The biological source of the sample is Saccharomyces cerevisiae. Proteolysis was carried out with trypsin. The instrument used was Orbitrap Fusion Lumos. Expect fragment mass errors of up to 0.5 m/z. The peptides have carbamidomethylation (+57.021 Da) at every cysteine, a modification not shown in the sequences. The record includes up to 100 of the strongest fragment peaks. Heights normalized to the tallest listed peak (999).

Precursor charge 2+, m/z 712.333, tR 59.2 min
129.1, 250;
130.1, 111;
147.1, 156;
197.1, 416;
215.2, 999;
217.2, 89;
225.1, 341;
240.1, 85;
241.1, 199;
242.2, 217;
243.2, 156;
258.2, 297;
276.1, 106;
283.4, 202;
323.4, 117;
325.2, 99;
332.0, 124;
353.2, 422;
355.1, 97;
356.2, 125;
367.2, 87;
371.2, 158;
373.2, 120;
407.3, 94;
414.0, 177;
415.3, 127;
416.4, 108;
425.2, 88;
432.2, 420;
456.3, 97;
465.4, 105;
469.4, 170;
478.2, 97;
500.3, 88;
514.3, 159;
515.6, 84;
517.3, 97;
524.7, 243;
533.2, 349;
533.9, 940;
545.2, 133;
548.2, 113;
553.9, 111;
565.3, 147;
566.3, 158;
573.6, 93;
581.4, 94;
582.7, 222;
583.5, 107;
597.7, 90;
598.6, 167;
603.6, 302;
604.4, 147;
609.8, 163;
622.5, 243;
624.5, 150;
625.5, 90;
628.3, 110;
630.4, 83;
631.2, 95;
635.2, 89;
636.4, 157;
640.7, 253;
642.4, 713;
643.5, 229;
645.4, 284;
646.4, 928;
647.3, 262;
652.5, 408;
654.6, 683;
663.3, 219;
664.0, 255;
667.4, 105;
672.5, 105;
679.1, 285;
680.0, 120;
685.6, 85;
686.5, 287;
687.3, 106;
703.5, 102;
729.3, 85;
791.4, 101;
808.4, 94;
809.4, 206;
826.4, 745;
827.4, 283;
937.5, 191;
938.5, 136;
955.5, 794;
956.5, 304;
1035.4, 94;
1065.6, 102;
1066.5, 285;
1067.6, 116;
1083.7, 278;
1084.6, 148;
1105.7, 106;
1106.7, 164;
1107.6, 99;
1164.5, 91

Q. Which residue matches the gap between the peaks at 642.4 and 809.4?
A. Gap of 167.0 observed, consistent with residue mass 167.0 for serine (S) with phosphorylation.

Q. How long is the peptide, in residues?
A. Residue count: 11.

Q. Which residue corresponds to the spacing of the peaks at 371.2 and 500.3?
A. The step is 129.1; glutamate (E) has residue mass 129.0 and matches it.

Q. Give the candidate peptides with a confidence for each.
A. ELQEDS[Phospho]PIREK - 0.99

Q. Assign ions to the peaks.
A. 147.1 [y1], 276.1 [y2], 432.2 [y3], 545.2 [y4], 642.4 [y5], 809.4 [y6], 371.2 [b3], 500.3 [b4], 129.1 [y1-H2O], 258.2 [y2-H2O], 826.4 [y7-H3PO4], 955.5 [y8-H3PO4], 1083.7 [y9-H3PO4], 225.1 [b2-H2O], 353.2 [b3-H2O], 215.2 [a2], 703.5 [precursor-H2O 2+], 643.5 [y5 iso1], 827.4 [y7-H3PO4 iso1], 956.5 [y8-H3PO4 iso1], 1084.6 [y9-H3PO4 iso1]

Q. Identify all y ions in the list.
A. y1, y2, y3, y4, y5 and y6.

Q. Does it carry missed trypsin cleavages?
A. It contains 1, located after R9.

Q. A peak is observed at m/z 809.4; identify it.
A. The ion at m/z 809.4 is y6, corresponding to the last 6 residues (SPIREK), charge 1+.

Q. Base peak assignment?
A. Assignment for m/z 215.2: a2, i.e. the first 2 residues (EL), charge 1+, minus CO.